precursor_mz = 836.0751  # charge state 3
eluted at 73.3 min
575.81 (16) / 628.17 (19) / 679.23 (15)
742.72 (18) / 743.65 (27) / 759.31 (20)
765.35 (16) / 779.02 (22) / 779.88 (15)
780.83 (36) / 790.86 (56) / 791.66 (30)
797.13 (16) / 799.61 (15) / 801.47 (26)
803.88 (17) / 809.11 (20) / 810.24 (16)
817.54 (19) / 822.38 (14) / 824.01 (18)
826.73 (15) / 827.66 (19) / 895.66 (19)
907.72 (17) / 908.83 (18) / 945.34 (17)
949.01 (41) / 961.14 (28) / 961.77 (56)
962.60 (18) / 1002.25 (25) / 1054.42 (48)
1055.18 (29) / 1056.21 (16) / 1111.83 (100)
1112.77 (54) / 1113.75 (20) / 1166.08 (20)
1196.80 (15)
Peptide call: LGIDWNQVGDQLEDEGVESFKK
Estimated probability: 0.90
Mods: none | Calculated monoisotopic mass: 2505.2023 Da | Precursor error: +0.4 ppm | Bond coverage: 4 of 21 | Observed mass: 2505.203 Da | Residues the ladder does not order: L1-I3, N6-V8, G9-K22
Fragment ions: 790.86 y14²⁺, 961.77 y17²⁺, 1054.42 y18²⁺, 1111.83 y19²⁺

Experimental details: Digestion enzyme: trypsin. Dissociation method: CID. MS2 resolution: low (0.5 m/z tolerance).